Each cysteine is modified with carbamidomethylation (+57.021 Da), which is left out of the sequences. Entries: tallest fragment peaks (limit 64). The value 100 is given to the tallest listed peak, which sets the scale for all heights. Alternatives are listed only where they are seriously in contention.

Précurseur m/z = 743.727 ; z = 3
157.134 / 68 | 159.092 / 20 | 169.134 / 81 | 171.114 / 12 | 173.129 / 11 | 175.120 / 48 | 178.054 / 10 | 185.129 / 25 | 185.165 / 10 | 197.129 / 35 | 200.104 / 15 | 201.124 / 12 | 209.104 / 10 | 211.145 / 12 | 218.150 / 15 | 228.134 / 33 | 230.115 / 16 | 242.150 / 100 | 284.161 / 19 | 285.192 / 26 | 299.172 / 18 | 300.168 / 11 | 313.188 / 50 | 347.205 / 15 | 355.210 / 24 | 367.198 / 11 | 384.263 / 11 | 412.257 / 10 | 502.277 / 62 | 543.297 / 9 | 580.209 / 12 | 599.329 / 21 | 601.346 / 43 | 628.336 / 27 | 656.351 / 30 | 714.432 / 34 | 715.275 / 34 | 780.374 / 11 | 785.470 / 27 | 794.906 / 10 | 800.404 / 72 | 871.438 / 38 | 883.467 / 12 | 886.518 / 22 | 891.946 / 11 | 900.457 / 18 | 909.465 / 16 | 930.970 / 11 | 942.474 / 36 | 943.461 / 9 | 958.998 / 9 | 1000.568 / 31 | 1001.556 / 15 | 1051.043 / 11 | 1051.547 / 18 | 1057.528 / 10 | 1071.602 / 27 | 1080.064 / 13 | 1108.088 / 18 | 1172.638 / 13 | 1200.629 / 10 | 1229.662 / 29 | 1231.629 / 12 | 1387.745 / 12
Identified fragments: {"y2 +AK": 218.150, "y3 +H": 355.210, "y4 +F": 502.277, "y5 +V": 601.346, "y6 +L": 714.432, "y7 +A": 785.470, "y8 +T": 886.518, "y9 +N": 1000.568, "y10 +A": 1071.602, "y11 +T": 1172.638, "y12 +G": 1229.662, "y14 +GT": 1387.745, "y16++ +SN": 794.906, "y18++ +QT": 909.465, "y19++ +V": 958.998, "b2 +AL": 185.129, "b3 +G": 242.150, "b4 +A": 313.188, "b5 +V": 412.257, "b12": 1057.528, "y2-NH3": 201.124, "y18-H2O++": 900.457, "a2": 157.134, "a4": 285.192, "a5": 384.263, "internal LG": 171.114, "internal HA": 209.104, "internal VQ": 228.134, "internal QT": 230.115, "internal AVQ": 299.172}
Proposed peptide: ALGAVQTSNGTGTANTALVFHAK, near certain, 99%
Modified residues: none; Calculated monoisotopic mass: 2228.1549 Da; From protein: carotenoid 9,10-dioxygenase (CHLRE_03g149650v5, A8J2Q9); Species: Chlamydomonas reinhardtii; Precursor neutral mass: 2228.159 Da

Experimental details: The sample is from Chlamydomonas reinhardtii. Mildly lysed cells crosslinked with DMTMM, thylakoids purified and separated by BN-PAGE; LHL4 bands excised, re-crosslinked, in-gel digested; 180 min LC gradient, Orbitrap Exploris 480, stepped HCD, charge 3-8. Digestion of the proteins employed trypsin. Instrument of acquisition: Orbitrap Exploris 480.